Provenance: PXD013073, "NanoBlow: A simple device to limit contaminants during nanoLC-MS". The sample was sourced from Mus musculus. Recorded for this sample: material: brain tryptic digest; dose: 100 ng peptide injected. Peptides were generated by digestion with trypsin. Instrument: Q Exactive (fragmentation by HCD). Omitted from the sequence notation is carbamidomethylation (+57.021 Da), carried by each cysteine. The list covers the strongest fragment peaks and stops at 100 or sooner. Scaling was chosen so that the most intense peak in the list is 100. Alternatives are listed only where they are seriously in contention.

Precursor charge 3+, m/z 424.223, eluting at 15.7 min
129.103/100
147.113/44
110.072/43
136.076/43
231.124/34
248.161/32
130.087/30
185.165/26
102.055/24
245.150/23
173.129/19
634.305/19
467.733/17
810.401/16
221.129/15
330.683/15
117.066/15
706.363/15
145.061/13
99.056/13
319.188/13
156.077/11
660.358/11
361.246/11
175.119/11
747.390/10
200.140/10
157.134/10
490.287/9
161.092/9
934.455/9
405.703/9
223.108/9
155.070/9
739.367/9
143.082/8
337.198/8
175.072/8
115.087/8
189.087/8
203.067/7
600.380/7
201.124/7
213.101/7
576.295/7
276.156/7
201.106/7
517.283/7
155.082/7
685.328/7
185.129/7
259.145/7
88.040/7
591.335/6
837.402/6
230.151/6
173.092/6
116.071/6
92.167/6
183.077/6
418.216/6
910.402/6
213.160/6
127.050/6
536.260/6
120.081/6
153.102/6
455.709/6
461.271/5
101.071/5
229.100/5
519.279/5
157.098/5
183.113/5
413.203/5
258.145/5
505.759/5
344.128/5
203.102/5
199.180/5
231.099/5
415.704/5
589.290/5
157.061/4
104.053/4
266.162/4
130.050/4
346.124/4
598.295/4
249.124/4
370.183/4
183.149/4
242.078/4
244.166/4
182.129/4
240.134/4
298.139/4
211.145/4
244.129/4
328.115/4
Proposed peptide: AKHPMDTEITK
Confidence: confident
Cleavages seen: 9 of 10; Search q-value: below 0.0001; Stretches of unproven order: A1-K2
Annotated peaks:
* 147.113 = y1
* 248.161 = y2
* 361.246 = y3
* 490.287 = y4
* 591.335 = y5
* 706.363 = y6
* 837.402 = y7
* 934.455 = y8
* 467.733 = y8^2
* 536.260 = y9^2
* 200.140 = b2
* 337.198 = b3
* 910.402 = b8
* 455.709 = b8^2
* 129.103 = y1-H2O
* 130.087 = y1-NH3
* 230.151 = y2-H2O
* 116.071 = y2-NH3^2
* 182.129 = b2-H2O
* 183.113 = b2-NH3
* 319.188 = b3-H2O
* 418.216 = precursor-H2O^3
* 328.115 = int. DTE-H2O
* 344.128 = int. PMD
* 346.124 = int. DTE
* 88.040 = immonium D
* 102.055 = immonium E
* 104.053 = immonium M
* 110.072 = immonium H